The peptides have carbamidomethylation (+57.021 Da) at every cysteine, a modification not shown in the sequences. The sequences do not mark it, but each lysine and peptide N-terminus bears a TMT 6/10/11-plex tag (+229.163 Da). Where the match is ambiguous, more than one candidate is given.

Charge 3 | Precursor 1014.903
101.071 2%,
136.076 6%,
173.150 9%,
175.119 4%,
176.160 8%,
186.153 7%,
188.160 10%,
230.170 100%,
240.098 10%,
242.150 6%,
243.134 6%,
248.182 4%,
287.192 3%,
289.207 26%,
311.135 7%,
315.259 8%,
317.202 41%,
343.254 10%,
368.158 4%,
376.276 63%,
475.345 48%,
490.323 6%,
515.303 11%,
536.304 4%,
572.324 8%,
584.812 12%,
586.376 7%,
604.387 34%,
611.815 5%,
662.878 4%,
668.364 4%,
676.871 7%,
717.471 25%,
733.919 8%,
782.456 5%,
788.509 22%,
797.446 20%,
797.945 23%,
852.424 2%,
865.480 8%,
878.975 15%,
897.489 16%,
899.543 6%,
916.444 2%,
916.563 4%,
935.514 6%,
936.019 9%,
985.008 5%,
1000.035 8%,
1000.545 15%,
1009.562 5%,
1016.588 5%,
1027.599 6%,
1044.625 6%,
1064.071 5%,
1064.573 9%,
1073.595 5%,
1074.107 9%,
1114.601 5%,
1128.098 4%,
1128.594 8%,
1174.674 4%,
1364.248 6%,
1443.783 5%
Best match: SPTGPLDRDALLQYLEQQALEVK
Est. probability: 99%
Runners-up: nothing close
Modified residues: only the fixed ones | Elemental formula: C130[13C]8H226N32[15N]2O42 | Monoisotopic mass: 3041.6803 Da | Source protein: Tropomodulin-4 (Tmod4, Q9JLH8) | Species: Mus musculus
Matched peaks:
101.071 2% <immonium Q>,
136.076 6% <immonium Y>,
173.150 9% <n/a>,
175.119 4% <n/a>,
176.160 8% <n/a>,
186.153 7% <n/a>,
188.160 10% <n/a>,
230.170 100% <whole tag>,
240.098 10% <n/a>,
242.150 6% <internal LQ>,
243.134 6% <internal LE>,
248.182 4% <n/a>,
287.192 3% <n/a>,
289.207 26% <a1>,
311.135 7% <n/a>,
315.259 8% <n/a>,
317.202 41% <b1>,
343.254 10% <n/a>,
368.158 4% <n/a>,
376.276 63% <y1>,
475.345 48% <y2>,
490.323 6% <n/a>,
515.303 11% <b3>,
536.304 4% <n/a>,
572.324 8% <b4>,
584.812 12% <b9++>,
586.376 7% <y3-H2O>,
604.387 34% <y3>,
611.815 5% <b10-NH3++>,
662.878 4% <n/a>,
668.364 4% <b11-NH3++>,
676.871 7% <b11++>,
717.471 25% <y4>,
733.919 8% <n/a>,
782.456 5% <b6>,
788.509 22% <y5>,
797.446 20% <b13++>,
797.945 23% <b13++ isotope>,
852.424 2% <n/a>,
865.480 8% <n/a>,
878.975 15% <b14++>,
897.489 16% <b7>,
899.543 6% <y6-NH3>,
916.444 2% <n/a>,
916.563 4% <y6>,
935.514 6% <b15++>,
936.019 9% <b15++ isotope>,
985.008 5% <n/a>,
1000.035 8% <b16++>,
1000.545 15% <b16++ isotope>,
1009.562 5% <n/a>,
1016.588 5% <n/a>,
1027.599 6% <y7-NH3>,
1044.625 6% <y7>,
1064.071 5% <b17++>,
1064.573 9% <b17++ isotope>,
1073.595 5% <n/a>,
1074.107 9% <n/a>,
1114.601 5% <n/a>,
1128.098 4% <b18++>,
1128.594 8% <b18++ isotope>,
1174.674 4% <n/a>,
1364.248 6% <n/a>,
1443.783 5% <n/a>

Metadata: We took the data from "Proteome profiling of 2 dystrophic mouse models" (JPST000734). The sample is from Mus musculus. Experimental condition: strain: C57BL/6 background; material: tibialis anterior muscle; health: mixed: healthy and Duchenne muscular dystrophy models; time: 80 weeks of age; multiplexed genotypes: wild type, mdx, mdx52 (3 mice each); fraction: IEF fraction 35. The protein sample was treated with trypsin for digestion. Acquired on Q Exactive with HCD.